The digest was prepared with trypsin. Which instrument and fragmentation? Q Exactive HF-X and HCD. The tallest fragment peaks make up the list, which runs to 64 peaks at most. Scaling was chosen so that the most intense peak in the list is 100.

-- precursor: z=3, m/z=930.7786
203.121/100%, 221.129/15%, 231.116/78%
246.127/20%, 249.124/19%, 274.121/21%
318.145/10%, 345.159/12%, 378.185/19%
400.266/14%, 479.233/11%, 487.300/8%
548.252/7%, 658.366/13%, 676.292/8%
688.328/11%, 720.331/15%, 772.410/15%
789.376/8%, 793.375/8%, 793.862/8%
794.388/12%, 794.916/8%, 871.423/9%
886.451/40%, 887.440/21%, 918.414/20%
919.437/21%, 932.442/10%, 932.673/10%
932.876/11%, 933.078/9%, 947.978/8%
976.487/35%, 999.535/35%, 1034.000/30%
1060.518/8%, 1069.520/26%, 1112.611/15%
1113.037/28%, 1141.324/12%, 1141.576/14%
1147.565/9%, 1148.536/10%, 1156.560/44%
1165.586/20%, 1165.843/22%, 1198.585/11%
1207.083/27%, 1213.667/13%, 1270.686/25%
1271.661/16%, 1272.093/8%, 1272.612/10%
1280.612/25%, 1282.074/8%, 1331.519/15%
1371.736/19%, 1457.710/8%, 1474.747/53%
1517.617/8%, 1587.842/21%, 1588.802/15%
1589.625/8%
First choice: MVFTSSADGGSYICTGTLLNNGNSPKR (very strong)
PTMs: none
Theoretical neutral mass: 2789.3113 Da
Precursor error: +1.0 ppm
Matched intensity: 64%
Cleavages seen: 20 of 26
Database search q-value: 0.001
Explained peaks: 400.266: y3; 487.300: y4; 658.366: y6; 772.410: y7; 886.451: y8; 999.535: y9; 1112.611: y10; 1213.667: y11; 1270.686: y12; 1371.736: y13; 1474.747: y14; 1587.842: y15; 947.978: y18 2+; 976.487: y19 2+; 1034.000: y20 2+; 1069.520: y21 2+; 1113.037: y22 2+; 1156.560: y23 2+; 1207.083: y24 2+; 1280.612: y25 2+; 231.116: b2; 378.185: b3; 479.233: b4; 1457.710: y14-NH3; 1060.518: y21-H2O 2+; 1272.093: y25-NH3 2+; 548.252: b5-H2O; 203.121: a2; 221.129: internal-FT-CO; 249.124: internal-FT